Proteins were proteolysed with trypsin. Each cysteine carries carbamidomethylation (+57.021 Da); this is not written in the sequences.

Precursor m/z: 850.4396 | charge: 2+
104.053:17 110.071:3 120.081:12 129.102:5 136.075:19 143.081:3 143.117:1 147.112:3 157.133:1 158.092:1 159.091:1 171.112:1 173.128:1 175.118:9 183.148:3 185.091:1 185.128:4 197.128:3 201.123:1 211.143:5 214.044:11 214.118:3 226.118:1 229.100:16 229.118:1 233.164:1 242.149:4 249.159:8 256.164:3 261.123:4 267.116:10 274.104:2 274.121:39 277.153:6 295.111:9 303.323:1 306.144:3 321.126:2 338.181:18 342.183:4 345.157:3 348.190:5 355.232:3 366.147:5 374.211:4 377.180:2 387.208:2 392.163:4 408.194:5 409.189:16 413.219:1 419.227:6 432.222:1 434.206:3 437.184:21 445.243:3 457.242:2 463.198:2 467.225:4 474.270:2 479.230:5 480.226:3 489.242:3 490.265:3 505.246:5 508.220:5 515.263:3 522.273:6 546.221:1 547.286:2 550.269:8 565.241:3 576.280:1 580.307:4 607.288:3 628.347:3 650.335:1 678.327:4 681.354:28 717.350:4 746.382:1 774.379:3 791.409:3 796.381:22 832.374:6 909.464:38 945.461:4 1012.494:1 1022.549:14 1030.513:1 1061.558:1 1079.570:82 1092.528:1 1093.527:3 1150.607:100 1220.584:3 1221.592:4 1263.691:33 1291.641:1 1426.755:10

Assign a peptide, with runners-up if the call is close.
AAMYIAGLIDTLEYR
Confidence: 0.99

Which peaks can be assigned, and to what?
104.053: immonium M, 136.075: immonium Y, 143.081: b2, 143.117: GL-28 internal, 157.133: IA-28 internal, 158.092: y1-17, 171.112: GL internal, 175.118: y1, 185.128: IA internal, 201.123: ID-28 internal, 229.118: ID internal, 242.149: IAG internal, 249.159: YI-28 internal, 267.116: MY-28 internal, 274.121: b3, 277.153: YI internal, 295.111: MY internal, 338.181: y2, 348.190: YIA internal, 355.232: IAGL internal, 366.147: AMY internal, 408.194: MYI internal, 409.189: a4, 437.184: b4, 467.225: y3, 479.230: AMYI internal, 522.273: a5, 550.269: b5, 580.307: y4, 650.335: a7, 678.327: b7, 681.354: y5, 791.409: b8, 796.381: y6, 909.464: y7, 1022.549: y8, 1061.558: y9-18, 1079.570: y9, 1150.607: y10, 1263.691: y11, 1426.755: y12

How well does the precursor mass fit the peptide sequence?
By calculation the m/z is 850.4398, which means an error of -0.3 ppm.

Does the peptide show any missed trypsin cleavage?
No site was missed.

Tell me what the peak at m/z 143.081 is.
It is b2 at m/z 143.081: the first 2 residues (AA), charge 1+.